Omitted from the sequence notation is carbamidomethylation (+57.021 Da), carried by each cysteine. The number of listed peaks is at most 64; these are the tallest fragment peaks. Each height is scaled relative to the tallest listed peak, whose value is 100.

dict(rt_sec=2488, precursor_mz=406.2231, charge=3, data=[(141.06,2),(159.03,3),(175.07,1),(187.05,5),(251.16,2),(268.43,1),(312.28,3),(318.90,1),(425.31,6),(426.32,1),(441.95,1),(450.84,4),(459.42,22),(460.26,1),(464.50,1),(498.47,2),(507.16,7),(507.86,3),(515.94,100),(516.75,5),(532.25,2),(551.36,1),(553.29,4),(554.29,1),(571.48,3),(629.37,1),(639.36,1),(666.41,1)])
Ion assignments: 312.28 [y2 +HR]; 425.31 [y3 +I]; 553.29 [y4 +Q]; 666.41 [y5 +I]; 459.42 [y7^2 +NH]; 515.94 [y8^2 +L]; 187.05 [b2 +GE]; 571.48 [y9-H2O^2]; 159.03 [a2]; 426.32 [y3 M+1]; 554.29 [y4 M+1]
Best match: GELNHIQIHR (prob. 0.99)
Chemical formula: C52H85N19O15; Error: +0.2 ppm; Matched intensity: 79%; Bonds covered: 6 of 9; Source protein: Acyl-CoA dehydrogenase (B9G79_04635, A0A1Z3N603); Residues: 247-256; Species: Bdellovibrio bacteriovorus; Neutral mass: 1215.647 Da; Order not fixed by the main ion series: G1-E2, N4-H5, H9-R10

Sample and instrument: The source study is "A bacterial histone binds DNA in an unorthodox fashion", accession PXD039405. Sample details: organism: Bdellovibrio bacteriovorus; material: cells; extract: sucrose gradient top fraction (soluble cytosolic proteins); method: LTQ Orbitrap Velos, CID, 120 min stepped gradient. Proteins were cut into peptides with trypsin. MS/MS fragmentation: CID. Fragment m/z values are accurate only to about 0.5.